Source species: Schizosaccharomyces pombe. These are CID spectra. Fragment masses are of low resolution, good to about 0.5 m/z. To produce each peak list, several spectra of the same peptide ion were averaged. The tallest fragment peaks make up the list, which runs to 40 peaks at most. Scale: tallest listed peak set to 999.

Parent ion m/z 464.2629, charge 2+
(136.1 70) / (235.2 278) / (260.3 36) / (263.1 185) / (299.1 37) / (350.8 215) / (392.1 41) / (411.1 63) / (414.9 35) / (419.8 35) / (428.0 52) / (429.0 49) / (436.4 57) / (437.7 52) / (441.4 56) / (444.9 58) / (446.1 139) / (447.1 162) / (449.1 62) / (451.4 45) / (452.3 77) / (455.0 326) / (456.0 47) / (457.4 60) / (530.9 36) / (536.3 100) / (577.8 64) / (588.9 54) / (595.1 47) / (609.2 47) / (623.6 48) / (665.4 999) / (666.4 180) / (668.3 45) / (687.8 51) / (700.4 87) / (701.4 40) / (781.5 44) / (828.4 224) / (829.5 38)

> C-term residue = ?
K, lysine.

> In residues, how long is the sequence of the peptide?
The peptide has 7 residues.

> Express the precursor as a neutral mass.
By the relation M = (m/z − 1.00728) × 2, M is 926.511 Da.

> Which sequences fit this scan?
VYEYLIK
Confidence: 98%

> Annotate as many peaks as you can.
- imm Y, 136.1
- a2, 235.2
- y2, 260.3
- b2, 263.1
- b3, 392.1
- y6++, 414.9
- precursor-H2O++, 455.0
- y4, 536.3
- y5, 665.4
- y5 isotope, 666.4
- b5, 668.3
- b6, 781.5
- y6, 828.4
- y6 isotope, 829.5

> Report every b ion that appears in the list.
b2, b3, b5 and b6.

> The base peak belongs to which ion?
The m/z 665.4 peak is y5, meaning the last 5 residues (EYLIK), charge 1+.

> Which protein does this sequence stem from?
PX domain-containing protein C1450.12 (SPCC1450.12, Q9Y7N9), residues 190 to 196.

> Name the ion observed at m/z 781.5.
The signal at m/z 781.5 is annotated b6: the first 6 residues (VYEYLI), charge 1+.